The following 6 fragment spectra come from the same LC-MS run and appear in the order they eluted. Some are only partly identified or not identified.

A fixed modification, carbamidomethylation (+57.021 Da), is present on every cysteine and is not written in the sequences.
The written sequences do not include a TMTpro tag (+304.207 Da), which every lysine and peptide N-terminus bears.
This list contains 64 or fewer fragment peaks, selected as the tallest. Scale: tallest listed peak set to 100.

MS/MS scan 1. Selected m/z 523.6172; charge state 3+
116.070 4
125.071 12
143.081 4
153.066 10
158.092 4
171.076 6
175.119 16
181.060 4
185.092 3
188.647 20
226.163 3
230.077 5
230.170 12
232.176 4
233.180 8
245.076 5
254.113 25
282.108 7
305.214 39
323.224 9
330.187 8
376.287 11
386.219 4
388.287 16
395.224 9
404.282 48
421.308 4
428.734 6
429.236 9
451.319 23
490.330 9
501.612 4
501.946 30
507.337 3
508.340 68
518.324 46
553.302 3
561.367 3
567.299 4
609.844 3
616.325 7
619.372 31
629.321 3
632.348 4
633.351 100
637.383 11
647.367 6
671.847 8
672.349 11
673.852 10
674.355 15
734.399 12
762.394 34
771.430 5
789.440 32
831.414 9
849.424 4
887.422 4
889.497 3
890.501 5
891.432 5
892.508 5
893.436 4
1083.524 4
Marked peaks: 451.32 (y1), 226.16 (y1++), 508.34 (y2), 637.38 (y3), 404.28 (b1), 518.32 (b2), 633.35 (b3), 762.39 (b4), 849.42 (b5), 619.37 (y3-H2O), 789.44 (y5-H2O), 395.22 (y5-H2O++), 616.33 (b3-NH3), 831.41 (b5-H2O), 376.29 (a1), 490.33 (a2), 734.40 (a4), 143.08 (int ST(-18.01)-CO), 153.07 (int ST(-18.01)-H2O), 171.08 (int ST(-18.01)), 230.08 (int ND), 245.08 (int DE), 305.21 (cleaved tag)
Possible sequences:
1. VNDEST(-18.01)EGK - 0.80
2. VNDES(-18.01)TEGK - 0.05
Same sequence; the site is what is uncertain.
Source protein: Apolipoprotein B-100 (APOB, P04114)
Location: 1079-1087

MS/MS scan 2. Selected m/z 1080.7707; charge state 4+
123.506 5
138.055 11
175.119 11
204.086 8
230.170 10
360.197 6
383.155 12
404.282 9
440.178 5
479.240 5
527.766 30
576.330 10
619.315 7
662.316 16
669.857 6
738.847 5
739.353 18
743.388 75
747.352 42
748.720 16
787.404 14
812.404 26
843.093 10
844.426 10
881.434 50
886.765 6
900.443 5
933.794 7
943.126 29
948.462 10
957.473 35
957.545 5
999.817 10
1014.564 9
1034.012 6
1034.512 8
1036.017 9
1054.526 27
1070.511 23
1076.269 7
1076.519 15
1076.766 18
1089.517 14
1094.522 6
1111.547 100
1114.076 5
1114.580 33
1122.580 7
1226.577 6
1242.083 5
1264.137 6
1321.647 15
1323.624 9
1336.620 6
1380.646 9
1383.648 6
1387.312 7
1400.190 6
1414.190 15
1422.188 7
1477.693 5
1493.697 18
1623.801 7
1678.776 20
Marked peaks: 175.12 (y1), 360.20 (y3), 619.32 (y6), 787.40 (y8), 844.43 (y9), 957.47 (y10), 479.24 (y10++), 1054.53 (y11), 527.77 (y11++), 1111.55 (y12), 1226.58 (y13), 1323.62 (y14), 662.32 (y14++), 1380.65 (y15), 1493.70 (y16), 747.35 (y16++), 1678.78 (y18), 404.28 (b1), 576.33 (b3), 957.55 (b7), 1014.56 (b8), 669.86 (b12++), 1623.80 (b15), 812.40 (b15++), 1114.58 (b18++), 743.39 (b18+++), 1264.14 (b21++), 843.09 (b21+++), 1321.65 (b22++), 881.43 (b22+++), 900.44 (b23+++), 1414.19 (b24++), 943.13 (b24+++), 999.82 (b26+++), 1070.51 (b28+++), 1089.52 (b29+++), 1094.52 (y12-NH3), 1076.27 (precursor-H2O++++), 1076.52 (precursor-NH3++++), 383.16 (int P(+15.99)GPD), 440.18 (int P(+15.99)GPDG), 1076.77 (precursor-NH3++++ isotope)
Possible sequences:
1. VGDRGPAGPP(+15.99)GGP(+15.99)GDKGDP(+15.99)GEDGQP(+15.99)GPDGPP(+15.99)GPAGTTGQR - 0.65

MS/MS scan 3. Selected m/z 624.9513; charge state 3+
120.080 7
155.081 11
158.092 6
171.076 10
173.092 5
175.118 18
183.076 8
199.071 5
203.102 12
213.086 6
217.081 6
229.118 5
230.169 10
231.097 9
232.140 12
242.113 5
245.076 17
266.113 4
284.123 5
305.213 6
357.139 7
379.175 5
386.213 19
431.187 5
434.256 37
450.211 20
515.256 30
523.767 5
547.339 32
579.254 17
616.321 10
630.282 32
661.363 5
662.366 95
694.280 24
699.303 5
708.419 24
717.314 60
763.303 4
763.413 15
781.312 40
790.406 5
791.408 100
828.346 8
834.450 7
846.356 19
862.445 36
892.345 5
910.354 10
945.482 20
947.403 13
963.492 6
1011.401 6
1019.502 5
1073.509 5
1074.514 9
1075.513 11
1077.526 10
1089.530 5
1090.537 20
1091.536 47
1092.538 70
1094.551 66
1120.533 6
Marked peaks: 175.12 (y1), 232.14 (y2), 379.18 (y3), 450.21 (y4), 579.25 (y5), 694.28 (y6), 781.31 (y7), 910.35 (y8), 1011.40 (y9), 434.26 (b1), 547.34 (b2), 662.37 (b3), 791.41 (b4), 862.45 (b5), 963.49 (b6), 1092.54 (b7), 158.09 (y1-NH3), 386.21 (y4-CH4SO), 515.26 (y5-CH4SO), 630.28 (y6-CH4SO), 717.31 (y7-CH4SO), 763.30 (y7-H2O), 846.36 (y8-CH4SO), 892.35 (y8-H2O), 947.40 (y9-CH4SO), 945.48 (b6-H2O), 763.41 (a4), 834.45 (a5), 155.08 (int AT-H2O), 173.09 (int AT), 199.07 (int ES-H2O), 203.10 (int TE-CO), 213.09 (int TE-H2O), 217.08 (int ES), 229.12 (int LD), 231.10 (int TE), 245.08 (int DE), 305.21 (cleaved tag)
Possible sequences:
1. ELDEATESN(+0.98)EAM(+15.99)GR - 0.99
Theoretical neutral mass: 1871.8379 Da
Mass error: -3.1 ppm
Bond coverage: 13 of 13
Source protein: Myosin-11 (MYH11, P35749)
Location: 1906-1919

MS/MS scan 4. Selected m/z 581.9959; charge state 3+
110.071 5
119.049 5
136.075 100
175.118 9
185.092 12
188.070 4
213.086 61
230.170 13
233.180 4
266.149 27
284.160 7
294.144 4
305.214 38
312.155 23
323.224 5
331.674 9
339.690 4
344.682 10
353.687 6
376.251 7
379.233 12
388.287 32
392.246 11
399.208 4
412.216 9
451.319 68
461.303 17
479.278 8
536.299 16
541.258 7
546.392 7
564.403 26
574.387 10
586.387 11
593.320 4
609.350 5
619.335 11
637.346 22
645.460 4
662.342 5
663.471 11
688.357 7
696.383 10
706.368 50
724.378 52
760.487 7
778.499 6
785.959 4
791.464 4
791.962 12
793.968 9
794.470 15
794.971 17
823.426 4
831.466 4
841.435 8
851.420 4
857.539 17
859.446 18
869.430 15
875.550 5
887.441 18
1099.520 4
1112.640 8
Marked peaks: no assignments
Possible sequences: none found

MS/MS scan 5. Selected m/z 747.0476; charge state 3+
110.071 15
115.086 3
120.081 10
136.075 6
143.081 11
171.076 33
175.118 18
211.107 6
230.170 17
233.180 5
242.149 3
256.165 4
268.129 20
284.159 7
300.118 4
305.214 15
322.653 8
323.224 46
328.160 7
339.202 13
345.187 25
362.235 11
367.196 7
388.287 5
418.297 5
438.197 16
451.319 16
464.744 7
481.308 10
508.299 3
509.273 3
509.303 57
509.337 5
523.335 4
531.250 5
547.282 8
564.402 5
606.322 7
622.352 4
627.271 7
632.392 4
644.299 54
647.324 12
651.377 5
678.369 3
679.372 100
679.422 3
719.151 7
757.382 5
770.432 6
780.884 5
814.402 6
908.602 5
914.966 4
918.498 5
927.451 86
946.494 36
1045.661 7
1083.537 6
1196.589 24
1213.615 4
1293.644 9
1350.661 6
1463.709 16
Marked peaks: 175.12 (y1), 345.19 (y3), 531.25 (y5), 644.30 (y6), 322.65 (y6++), 757.38 (y7), 814.40 (y8), 927.45 (y9), 1083.54 (y11), 1196.59 (y12), 1293.64 (y13), 647.32 (y13++), 1350.66 (y14), 1463.71 (y15), 780.88 (y16++), 362.24 (b1), 509.30 (b2), 622.35 (b3), 679.37 (b4), 946.49 (b7), 1213.62 (b10), 328.16 (y3-NH3), 627.27 (y6-NH3), 481.31 (a2), 651.38 (a4), 918.50 (a7), 143.08 (int P(+15.99)G-CO), 171.08 (int P(+15.99)G), 211.11 (int PP(+15.99)), 268.13 (int P(+15.99)GP), 284.16 (int P(+15.99)GL), 300.12 (int P(+15.99)GE), 367.20 (int PP(+15.99)GV), 438.20 (int P(+15.99)GPP(+15.99)G), 120.08 (imm(F)), 305.21 (cleaved tag)
Possible sequences:
1. GFP(+15.99)GPP(+15.99)GPP(+15.99)GVP(+15.99)GLP(+15.99)GEP(+15.99)GR - 0.75

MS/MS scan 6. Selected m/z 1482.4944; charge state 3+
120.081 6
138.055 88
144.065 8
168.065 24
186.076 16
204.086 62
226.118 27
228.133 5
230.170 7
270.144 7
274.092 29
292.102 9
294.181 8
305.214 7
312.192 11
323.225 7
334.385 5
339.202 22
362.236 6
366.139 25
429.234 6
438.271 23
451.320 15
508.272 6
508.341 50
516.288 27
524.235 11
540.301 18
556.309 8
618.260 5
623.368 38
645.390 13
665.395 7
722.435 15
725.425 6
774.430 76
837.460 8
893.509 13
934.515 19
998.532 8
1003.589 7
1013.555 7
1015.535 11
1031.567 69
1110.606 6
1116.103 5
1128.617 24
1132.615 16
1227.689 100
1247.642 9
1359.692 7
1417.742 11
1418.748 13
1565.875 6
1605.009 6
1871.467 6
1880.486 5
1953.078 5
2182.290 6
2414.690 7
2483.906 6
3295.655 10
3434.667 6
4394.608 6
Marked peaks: 451.32 (y1), 508.34 (y2), 623.37 (y3), 722.44 (y4), 837.46 (y5), 934.52 (y6), 1031.57 (y7), 516.29 (y7++), 1132.62 (y8), 1247.64 (y9), 1417.74 (y11), 362.24 (b1), 645.39 (b4), 774.43 (b5), 1015.54 (b8), 1128.62 (b9), 1227.69 (b10), 1565.88 (b13), 1013.56 (y7-H2O), 1110.61 (b9-H2O), 226.12 (int PQ), 228.13 (int LN), 270.14 (int APT), 294.18 (int PTI-H2O), 312.19 (int PTI), 339.20 (int PQI), 438.27 (int IVPQ), 524.24 (int PPDVD), 540.30 (int PTILD), 665.40 (int PQIVLN), 305.21 (cleaved tag), 1418.75 (y11 isotope)
Possible sequences:
1. GPSVEPGSIVPQIVLNIDLAPTILDIAGLDTPPDVDGK with an M+1 precursor - 0.85
Theoretical neutral mass: 4443.4649 Da
Bond coverage: 17 of 37
Source protein: Extracellular sulfatase Sulf-1 (SULF1, Q8IWU6)
Location: 346-383

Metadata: Organism: Homo sapiens. The protease used was trypsin. Measured on Orbitrap Exploris 480 (HCD).